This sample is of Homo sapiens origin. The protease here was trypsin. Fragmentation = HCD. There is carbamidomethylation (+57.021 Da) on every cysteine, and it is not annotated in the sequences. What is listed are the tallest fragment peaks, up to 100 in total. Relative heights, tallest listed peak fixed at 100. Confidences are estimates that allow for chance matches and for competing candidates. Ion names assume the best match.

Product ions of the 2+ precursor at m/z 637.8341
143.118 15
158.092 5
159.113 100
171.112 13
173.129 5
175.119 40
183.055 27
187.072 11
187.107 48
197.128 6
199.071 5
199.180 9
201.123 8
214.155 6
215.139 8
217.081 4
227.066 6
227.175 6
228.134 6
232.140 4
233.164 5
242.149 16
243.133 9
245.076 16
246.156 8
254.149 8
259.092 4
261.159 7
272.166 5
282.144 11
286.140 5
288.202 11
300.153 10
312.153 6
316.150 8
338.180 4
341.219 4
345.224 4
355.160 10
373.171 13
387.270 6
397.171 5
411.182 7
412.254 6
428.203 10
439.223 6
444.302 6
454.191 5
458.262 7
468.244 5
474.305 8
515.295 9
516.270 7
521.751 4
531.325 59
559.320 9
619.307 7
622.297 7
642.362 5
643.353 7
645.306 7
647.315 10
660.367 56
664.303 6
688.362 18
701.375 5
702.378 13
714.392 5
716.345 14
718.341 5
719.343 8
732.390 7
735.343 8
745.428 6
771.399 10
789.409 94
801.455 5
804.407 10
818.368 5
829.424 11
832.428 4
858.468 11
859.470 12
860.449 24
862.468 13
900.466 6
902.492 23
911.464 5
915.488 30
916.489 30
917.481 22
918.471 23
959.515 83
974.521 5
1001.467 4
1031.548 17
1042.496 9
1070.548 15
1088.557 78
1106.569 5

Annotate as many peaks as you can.
  143.12 int. GL-28
  158.09 y1-17
  159.11 a2
  171.11 int. GL
  175.12 y1
  187.07 int. EG
  187.11 b2
  215.14 int. LQ[Deamidated]-28
  243.13 int. LQ[Deamidated]
  259.09 int. Q[Deamidated]E
  282.14 int. EGL-18
  286.14 int. VEG
  288.20 y2
  300.15 int. EGL
  316.15 b3
  355.16 b4-18
  373.17 b4
  387.27 y3
  468.24 b5-18
  474.31 y4
  531.33 y5
  642.36 y6-18
  660.37 y6
  771.40 y7-18
  789.41 y7
  902.49 y8
  959.52 y9
  1070.55 y10-18
  1088.56 y10

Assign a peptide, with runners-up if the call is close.
1) SVEGLQ[Deamidated]EGSVLR	very strong, 99%

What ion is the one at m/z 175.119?
It is y1 at m/z 175.119: the last residue (R), charge 1+.

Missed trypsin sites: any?
Count: 0.